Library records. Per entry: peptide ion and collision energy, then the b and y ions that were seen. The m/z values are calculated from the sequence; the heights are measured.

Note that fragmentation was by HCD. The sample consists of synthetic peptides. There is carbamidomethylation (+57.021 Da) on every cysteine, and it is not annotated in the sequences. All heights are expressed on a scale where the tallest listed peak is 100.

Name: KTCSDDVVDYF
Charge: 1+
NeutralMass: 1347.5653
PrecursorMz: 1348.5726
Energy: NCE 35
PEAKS
230.150   8 <b(2)>; 329.150   5 <y(2)>; 390.181   19 <b(3)>; 477.213   12 <b(4)>; 592.240   71 <b(5)>; 707.266   100 <b(6)>
806.335   63 <b(7)>; 905.403   35 <b(8)>; 1020.430   29 <b(9)>
$$$$

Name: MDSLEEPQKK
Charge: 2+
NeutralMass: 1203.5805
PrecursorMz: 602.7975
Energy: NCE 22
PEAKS
147.113   11 <y(1)>; 247.075   23 <b(2)>; 275.208   6 <y(2)>; 334.107   17 <b(3)>; 447.191   5 <b(4)>; 479.764   100 <y(8)^2>
500.319   28 <y(4)>; 537.277   23 <y(9)^2>; 576.233   10 <b(5)>; 629.362   23 <y(5)>; 705.276   9 <b(6)>; 758.404   31 <y(6)>
871.488   9 <y(7)>; 930.387   3 <b(8)>; 958.520   19 <y(8)>; 1058.482   4 <b(9)>; 1073.547   10 <y(9)>
$$$$

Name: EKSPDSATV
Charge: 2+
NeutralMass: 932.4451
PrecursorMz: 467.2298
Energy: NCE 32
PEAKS
118.086   73 <y(1)>; 219.134   100 <y(2)>; 258.145   10 <b(2)>; 345.177   16 <b(3)>; 408.690   8 <b(8)^2>; 557.257   5 <b(5)>
589.283   3 <y(6)>; 644.289   11 <b(6)>; 676.315   4 <y(7)>; 715.326   36 <b(7)>; 816.373   13 <b(8)>
$$$$

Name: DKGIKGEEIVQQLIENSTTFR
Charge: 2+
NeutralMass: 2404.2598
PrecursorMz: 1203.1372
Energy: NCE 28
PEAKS
175.119   13 <y(1)>; 244.129   5 <b(2)>; 301.151   6 <b(3)>; 322.187   5 <y(2)>; 414.235   20 <b(4)>; 524.283   7 <y(4)>
542.330   30 <b(5)>; 599.351   5 <b(6)>; 611.315   11 <y(5)>; 725.358   21 <y(6)>; 728.394   11 <b(7)>; 854.400   32 <y(7)>
857.436   16 <b(8)>; 967.484   18 <y(8)>; 970.520   27 <b(9)>; 996.523   52 <y(17)^2>; 1053.066   6 <y(18)^2>; 1069.589   20 <b(10)>
1080.568   15 <y(9)>; 1081.576   52 <y(19)^2>; 1145.624   100 <y(20)^2>; 1197.647   13 <b(11)>; 1208.627   17 <y(10)>; 1325.706   6 <b(12)>
1336.686   20 <y(11)>; 1435.754   12 <y(12)>
$$$$